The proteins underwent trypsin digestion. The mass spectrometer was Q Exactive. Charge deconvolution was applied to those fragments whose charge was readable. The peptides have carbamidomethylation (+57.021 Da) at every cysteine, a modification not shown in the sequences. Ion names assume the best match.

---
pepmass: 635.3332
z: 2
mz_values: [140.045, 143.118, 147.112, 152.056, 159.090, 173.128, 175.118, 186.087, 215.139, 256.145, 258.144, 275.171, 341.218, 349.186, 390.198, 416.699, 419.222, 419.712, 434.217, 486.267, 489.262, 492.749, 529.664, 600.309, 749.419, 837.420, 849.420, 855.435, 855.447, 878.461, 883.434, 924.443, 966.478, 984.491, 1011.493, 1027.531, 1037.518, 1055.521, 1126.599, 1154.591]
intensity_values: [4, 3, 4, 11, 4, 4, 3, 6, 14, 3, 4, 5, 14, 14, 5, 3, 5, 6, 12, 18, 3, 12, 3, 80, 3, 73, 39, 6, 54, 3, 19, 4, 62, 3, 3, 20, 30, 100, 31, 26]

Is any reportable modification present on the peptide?
No modification to report.

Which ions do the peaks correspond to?
215.14 (y2), 486.27 (b4), 600.31 (b5), 349.19 (b6++), 883.43 (b7), 984.49 (b8), 492.75 (b8++), 1055.52 (b9), 1154.59 (b10), 966.48 (b8-H2O), 1037.52 (b9-H2O), 855.45 (a7), 1027.53 (a9), 1126.60 (a10), 159.09 (imm W)

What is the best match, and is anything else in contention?
- RITDNPWTAVP | 99%

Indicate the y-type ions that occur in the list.
y2.

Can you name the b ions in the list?
b4, b5, b6, b7, b8, b9 and b10.

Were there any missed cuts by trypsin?
Yes; the enzyme missed 1, after R1.

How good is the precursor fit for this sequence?
Calculated m/z 635.3329 implies an error of +0.4 ppm.